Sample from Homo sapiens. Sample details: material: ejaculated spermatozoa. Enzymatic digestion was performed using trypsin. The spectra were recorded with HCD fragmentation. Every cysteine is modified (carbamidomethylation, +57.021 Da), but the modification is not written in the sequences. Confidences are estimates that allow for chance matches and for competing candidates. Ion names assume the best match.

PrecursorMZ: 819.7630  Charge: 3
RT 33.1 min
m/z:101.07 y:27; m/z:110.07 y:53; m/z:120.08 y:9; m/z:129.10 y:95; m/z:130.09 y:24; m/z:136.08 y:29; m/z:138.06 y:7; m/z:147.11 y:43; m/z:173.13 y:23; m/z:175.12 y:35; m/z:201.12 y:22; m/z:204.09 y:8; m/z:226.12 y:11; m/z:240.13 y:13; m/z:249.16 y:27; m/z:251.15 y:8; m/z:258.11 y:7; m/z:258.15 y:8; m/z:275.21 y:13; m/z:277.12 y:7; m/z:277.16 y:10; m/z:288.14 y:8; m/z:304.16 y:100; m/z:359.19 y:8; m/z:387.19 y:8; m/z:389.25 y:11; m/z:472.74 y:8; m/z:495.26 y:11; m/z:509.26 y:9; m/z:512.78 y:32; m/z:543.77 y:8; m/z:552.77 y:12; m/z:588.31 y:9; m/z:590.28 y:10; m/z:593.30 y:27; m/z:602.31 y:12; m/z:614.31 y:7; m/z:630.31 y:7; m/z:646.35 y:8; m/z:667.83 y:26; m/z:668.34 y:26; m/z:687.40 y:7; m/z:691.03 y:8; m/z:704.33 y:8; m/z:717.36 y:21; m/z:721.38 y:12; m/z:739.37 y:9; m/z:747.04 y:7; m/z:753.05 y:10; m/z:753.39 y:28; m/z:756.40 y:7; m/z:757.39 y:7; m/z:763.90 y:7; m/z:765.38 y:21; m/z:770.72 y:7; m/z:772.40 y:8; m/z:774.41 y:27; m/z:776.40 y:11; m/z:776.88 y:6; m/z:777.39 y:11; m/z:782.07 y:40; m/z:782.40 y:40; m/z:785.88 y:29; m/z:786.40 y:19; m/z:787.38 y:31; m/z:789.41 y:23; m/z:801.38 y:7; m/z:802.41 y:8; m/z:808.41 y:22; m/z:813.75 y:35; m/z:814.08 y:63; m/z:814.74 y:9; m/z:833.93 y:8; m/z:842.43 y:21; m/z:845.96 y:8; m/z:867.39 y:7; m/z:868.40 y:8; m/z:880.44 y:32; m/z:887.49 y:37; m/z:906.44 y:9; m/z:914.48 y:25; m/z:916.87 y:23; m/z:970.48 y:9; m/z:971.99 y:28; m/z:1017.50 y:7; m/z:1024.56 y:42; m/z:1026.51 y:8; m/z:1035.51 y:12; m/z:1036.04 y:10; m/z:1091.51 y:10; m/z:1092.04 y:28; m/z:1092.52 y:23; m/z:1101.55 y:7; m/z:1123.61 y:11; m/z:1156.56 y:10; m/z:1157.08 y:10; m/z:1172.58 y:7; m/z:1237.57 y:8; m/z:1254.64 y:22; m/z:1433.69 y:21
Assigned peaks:
147.11: y1 +K
275.21: y2 +K
389.25: y3 +N
646.35: y5 +QE
774.41: y6 +Q
887.49: y7 +L
1024.56: y8 +H
512.78: y8^2+
1123.61: y9 +V
1254.64: y10 +M
789.41: y13^2+ +HSV
845.96: y14^2+ +L
914.48: y15^2+ +H
971.99: y16^2+ +D
1036.04: y17^2+ +K
753.05: y19^3+ +GE
1172.58: y20^2+ +S
201.12: b2 +LS
258.15: b3 +G
387.19: b4 +E
630.31: b6 +KD
880.44: b8 +HL
1017.50: b9 +H
509.26: b9^2+
552.77: b10^2+ +S
602.31: b11^2+ +V
667.83: b12^2+ +M
717.36: b13^2+ +V
785.88: b14^2+ +H
842.43: b15^2+ +L
970.48: b17^2+ +QQ
1092.04: b19^2+ +EN
129.10: y1-18
130.09: y1-17
756.40: y6-18
757.39: y6-17
240.13: b3-18
543.77: b10-18^2+
593.30: b11-18^2+
776.88: b14-18^2+
777.39: b14-17^2+
833.93: b15-17^2+
1026.51: b18-17^2+
173.13: a2
359.19: a4
813.75: precursor-18^3+
814.08: precursor-17^3+
251.15: HL internal
258.11: QE internal
101.07: immonium Q
110.07: immonium H
Peptide call: LSGEKDHLHSVMVHLQQENKK
Conf.: 99%
Could also be: nothing close
Mods: none; Molecular formula: C105H173N33O33S; Calculated mass: 2456.2594 Da; Explained intensity: 57%; Taxon: Homo sapiens; Order not shown by the fragments: none